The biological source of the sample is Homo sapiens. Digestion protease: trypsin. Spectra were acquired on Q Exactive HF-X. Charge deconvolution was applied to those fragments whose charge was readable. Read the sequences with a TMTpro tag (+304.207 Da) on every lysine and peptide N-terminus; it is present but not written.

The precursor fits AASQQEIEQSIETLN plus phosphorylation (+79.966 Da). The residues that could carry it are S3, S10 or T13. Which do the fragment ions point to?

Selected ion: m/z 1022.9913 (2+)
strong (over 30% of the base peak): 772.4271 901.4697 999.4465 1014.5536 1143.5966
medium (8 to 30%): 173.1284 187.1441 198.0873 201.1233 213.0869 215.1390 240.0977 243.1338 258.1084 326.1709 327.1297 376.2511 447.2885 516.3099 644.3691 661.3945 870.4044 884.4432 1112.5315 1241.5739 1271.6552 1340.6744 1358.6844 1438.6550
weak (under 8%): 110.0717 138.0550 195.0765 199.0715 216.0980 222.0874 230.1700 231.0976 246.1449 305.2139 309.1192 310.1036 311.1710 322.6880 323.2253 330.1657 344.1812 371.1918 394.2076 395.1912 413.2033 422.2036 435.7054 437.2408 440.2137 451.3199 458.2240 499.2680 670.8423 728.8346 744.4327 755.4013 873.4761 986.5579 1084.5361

It is on S3, making the peptide AAS[+79.9663]QQEIEQSIETLN. Placement on S3 fits b6 at 999.4465, b7 at 1112.5315 and b8 at 1241.5739; placement on S10 does not. For b6 at 999.4465, b7 at 1112.5315 and b8 at 1241.5739, S3 gives a match and placement on T13 gives none.

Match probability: 99%
Annotation: 173.1284 internal SI-CO, 187.1441 internal TL-CO, 198.0873 internal QS-H2O, 201.1233 internal SI, 213.0869 internal ET-H2O, 215.1390 internal TL, 216.0980 internal QS, 231.0976 internal ET, 240.0977 internal QE-H2O, 243.1338 internal EI, 246.1449 y2, 258.1084 internal QE, 305.2139 intact tag, 326.1709 internal IET-H2O, 330.1657 y3-NH3, 344.1812 internal IET, 371.1918 internal QEI, 376.2511 b1, 447.2885 b2, 458.2240 y4-H2O, 516.3099 b3-H3PO4, 644.3691 b4-H3PO4, 772.4271 b5-H3PO4, 870.4044 b5, 901.4697 b6-H3PO4, 999.4465 b6, 1014.5536 b7-H3PO4, 1084.5361 a7, 1112.5315 b7, 1143.5966 b8-H3PO4, 1241.5739 b8, 1271.6552 b9-H3PO4, 1358.6844 b10-H3PO4, 1438.6550 b10-H2O